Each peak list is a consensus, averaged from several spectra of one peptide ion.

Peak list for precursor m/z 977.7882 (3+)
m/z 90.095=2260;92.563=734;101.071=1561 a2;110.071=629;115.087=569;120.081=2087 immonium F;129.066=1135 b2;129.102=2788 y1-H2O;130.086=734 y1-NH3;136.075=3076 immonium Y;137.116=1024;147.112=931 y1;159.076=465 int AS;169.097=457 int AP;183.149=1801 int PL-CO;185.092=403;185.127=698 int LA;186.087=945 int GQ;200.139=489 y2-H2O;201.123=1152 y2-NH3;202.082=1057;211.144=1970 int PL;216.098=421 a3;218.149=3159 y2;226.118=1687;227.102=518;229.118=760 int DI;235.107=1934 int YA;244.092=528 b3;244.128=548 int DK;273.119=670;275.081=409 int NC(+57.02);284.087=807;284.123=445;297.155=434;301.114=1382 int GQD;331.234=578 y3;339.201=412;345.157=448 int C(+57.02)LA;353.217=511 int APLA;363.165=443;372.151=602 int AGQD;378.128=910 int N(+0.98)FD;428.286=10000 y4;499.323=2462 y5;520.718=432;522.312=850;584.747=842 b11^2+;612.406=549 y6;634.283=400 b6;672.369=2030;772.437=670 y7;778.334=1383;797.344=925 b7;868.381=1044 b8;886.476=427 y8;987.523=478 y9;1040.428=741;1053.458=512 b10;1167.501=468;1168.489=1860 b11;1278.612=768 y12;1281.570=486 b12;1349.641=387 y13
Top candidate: GAN(+0.98)FDKYAGQDIVSN(+0.98)ASCTTNC(+57.02)LAPLAK - 99%
Modified residues: deamidation on N3, deamidation on N15 and carbamidomethylation on C22
Theoretical neutral mass: 2930.3426 Da
Explained intensity: 75%
Bond coverage: 19 of 27
Residues the ladder does not order: G1-A2, F4-K6, G9-Q10, V13-N15, S17-T19

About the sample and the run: The sample was obtained from Escherichia coli. Acquired with HCD fragmentation.